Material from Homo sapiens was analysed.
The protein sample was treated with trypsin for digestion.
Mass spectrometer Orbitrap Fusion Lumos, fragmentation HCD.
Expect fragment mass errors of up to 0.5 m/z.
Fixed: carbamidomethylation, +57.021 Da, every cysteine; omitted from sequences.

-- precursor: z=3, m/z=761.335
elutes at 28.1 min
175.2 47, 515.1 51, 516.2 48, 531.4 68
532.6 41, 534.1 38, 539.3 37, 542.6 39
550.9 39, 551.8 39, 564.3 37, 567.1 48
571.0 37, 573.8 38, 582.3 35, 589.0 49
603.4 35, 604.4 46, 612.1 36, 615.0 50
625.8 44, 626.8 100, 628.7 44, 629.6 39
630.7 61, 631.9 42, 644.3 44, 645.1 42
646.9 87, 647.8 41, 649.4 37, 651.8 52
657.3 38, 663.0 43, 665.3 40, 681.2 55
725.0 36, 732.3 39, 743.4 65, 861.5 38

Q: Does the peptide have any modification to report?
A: None to report.

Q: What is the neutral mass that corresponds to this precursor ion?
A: 2280.983 Da, calculated as (m/z − 1.00728) × 3.

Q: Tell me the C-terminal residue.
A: That is arginine (R).

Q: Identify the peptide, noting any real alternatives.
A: MKESPGSQQCCQESEVLER (high)

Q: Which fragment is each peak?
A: 175.2 -> y_1, 567.1 -> b_10++, 732.3 -> y_6, 861.5 -> y_7

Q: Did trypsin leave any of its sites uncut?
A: 1, on the C-terminal side of K2.

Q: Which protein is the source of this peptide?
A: Nuclear body protein SP140 (SP140, Q13342), residues 735 to 753 (other genes whose proteins hold it: 1).

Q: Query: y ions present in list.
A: y1, y6 and y7.